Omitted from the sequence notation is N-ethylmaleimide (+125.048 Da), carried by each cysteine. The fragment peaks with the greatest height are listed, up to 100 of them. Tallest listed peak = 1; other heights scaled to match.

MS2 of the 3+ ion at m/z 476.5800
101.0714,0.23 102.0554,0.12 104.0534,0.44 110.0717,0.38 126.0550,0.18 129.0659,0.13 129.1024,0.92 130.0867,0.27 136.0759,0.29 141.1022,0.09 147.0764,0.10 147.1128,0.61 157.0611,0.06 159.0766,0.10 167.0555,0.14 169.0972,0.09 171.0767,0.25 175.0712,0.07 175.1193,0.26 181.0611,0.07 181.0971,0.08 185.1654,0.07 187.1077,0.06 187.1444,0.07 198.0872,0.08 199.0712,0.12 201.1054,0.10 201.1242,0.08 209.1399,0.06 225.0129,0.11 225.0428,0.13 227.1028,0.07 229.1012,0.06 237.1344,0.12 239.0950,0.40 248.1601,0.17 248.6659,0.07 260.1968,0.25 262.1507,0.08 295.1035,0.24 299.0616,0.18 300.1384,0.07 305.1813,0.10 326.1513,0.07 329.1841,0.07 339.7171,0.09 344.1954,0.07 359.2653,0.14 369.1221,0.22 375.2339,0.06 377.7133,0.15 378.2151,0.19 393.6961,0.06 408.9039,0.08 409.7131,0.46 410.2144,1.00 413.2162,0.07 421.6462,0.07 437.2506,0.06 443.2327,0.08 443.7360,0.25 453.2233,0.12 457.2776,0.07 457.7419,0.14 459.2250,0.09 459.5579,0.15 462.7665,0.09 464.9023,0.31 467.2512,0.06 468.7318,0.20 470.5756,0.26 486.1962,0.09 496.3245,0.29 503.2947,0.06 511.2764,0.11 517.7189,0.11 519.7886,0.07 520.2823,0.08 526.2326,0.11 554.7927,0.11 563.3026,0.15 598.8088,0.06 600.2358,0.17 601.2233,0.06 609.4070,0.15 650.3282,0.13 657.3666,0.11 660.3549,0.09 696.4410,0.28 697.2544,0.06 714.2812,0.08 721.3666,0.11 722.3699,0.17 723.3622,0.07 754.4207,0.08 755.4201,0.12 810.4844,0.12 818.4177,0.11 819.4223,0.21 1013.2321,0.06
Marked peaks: 147.1128 y1; 260.1968 y2; 359.2653 y3; 496.3245 y4; 248.6659 y4++; 609.4070 y5; 696.4410 y6; 810.4844 y7; 462.7665 y8++; 519.7886 y9++; 563.3026 y10++; 129.1024 y1-H2O; 130.0867 y1-NH3; 339.7171 y6-H2O++; 511.2764 y9-NH3++; 554.7927 y10-NH3++; 198.0872 b2-H2O; 199.0712 b2-NH3; 486.1962 b5-H2O; 600.2358 b6-H2O; 601.2233 b6-NH3; 714.2812 b7-H2O; 526.2326 b10-H2O++; 101.0714 a1; 470.5756 precursor-H2O+++; 437.2506 internal SIHV; 110.0717 imm. H
Possible sequences: {"QSSSNNNSIHVIK": "99%"}
Monoisotopic mass: 1426.7165 Da
Precursor error: +1.2 ppm
Bond coverage: 10 of 12
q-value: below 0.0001
Protein's organism: Drosophila melanogaster

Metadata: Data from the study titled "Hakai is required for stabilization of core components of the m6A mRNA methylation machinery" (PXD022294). Species sampled: Drosophila melanogaster. Experimental condition: strain: S2R+; material: cells; genotype: control knockdown (lacZ dsRNA). Protease used: trypsin. Fragmentation was carried out by HCD, with Q Exactive Plus as the instrument.